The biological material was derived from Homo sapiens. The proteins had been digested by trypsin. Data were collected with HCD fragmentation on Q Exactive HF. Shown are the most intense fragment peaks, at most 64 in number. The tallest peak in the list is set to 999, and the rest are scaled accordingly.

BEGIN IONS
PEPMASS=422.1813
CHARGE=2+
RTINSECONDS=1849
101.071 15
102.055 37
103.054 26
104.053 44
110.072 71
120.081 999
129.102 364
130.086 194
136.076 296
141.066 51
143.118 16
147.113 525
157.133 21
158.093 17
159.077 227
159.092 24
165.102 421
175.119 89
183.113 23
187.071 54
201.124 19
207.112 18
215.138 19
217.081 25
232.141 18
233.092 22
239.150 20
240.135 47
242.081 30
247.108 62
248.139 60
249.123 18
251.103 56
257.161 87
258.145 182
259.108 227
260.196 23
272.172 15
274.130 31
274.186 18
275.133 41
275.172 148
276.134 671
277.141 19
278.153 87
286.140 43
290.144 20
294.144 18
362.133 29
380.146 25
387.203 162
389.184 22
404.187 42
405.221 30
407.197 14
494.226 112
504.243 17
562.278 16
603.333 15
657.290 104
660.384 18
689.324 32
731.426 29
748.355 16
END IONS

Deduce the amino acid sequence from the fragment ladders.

Converting the precursor at m/z 422.1813 (2+) to neutral mass gives 842.348 Da.

y ladder, starting at 19.018 for water plus a proton, read from the C-terminus:
y1 147.113: +128.095 = K
y2 278.153: +131.040 = M
y3 407.197: +129.044 = E
y4 494.226: +87.029 = S
y5 657.290: +163.064 = Y
From the last y ion to the intact peptide (MH+): 186.07 = a gap that could be W, or A + D, or E + G

Result: {186.07}YSEMK, incomplete where a mass is shown.

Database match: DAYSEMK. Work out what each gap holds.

186.07 = DA (calculated 186.064)
The peptide's calculated mass is 842.348 Da.

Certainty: 0.99
Fragment ions: 102.055 Imm-E | 104.053 Imm-M | 129.102 y1-H2O | 130.086 y1-NH3 | 136.076 Imm-Y | 147.113 y1 | 159.077 a2 | 187.071 b2 | 278.153 y2 | 362.133 int YSE-H2O | 380.146 int YSE | 389.184 y3-H2O | 407.197 y3 | 494.226 y4 | 657.290 y5